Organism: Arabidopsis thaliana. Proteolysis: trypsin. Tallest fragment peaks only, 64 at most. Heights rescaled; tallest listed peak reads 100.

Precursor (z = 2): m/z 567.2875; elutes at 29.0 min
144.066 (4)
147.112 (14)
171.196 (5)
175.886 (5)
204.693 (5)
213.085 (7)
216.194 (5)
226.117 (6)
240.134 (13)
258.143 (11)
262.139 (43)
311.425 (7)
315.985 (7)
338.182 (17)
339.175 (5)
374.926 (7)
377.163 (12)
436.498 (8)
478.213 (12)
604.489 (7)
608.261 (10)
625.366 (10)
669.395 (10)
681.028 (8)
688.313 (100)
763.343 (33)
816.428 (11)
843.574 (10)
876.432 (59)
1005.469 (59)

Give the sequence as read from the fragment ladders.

The neutral mass is 1132.560 Da for the 2+ precursor at m/z 567.2875.

From a start of water plus a proton (19.018), the y ions read from the C-terminal end:
y1 147.112: +128.094 = K
y2 262.139: +115.027 = D
y3 377.163: +115.024 = D
y4 478.213: +101.050 = T
y? 763.343: +285.130 = tentatively E + R, or V + W, order unknown
y? 876.432: +113.089 = L/I
y? 1005.469: +129.037 = E
Interval from the last y ion to the full peptide (MH+): 128.10 = K

These singly charged ions give only part of the sequence: KEL[gap 285.130]TDDK. Read L as L or I.

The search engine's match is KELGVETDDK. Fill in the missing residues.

Gap 285.130 -> GVE (285.132)
Total: 1132.561 Da calculated, 1132.560 Da from the precursor.

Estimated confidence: 0.99
Fragment matches: 147.112 y1, 240.134 b2-H2O, 258.143 b2, 262.139 y2, 377.163 y3, 478.213 y4, 688.313 y6-H2O, 763.343 y7, 876.432 y8, 1005.469 y9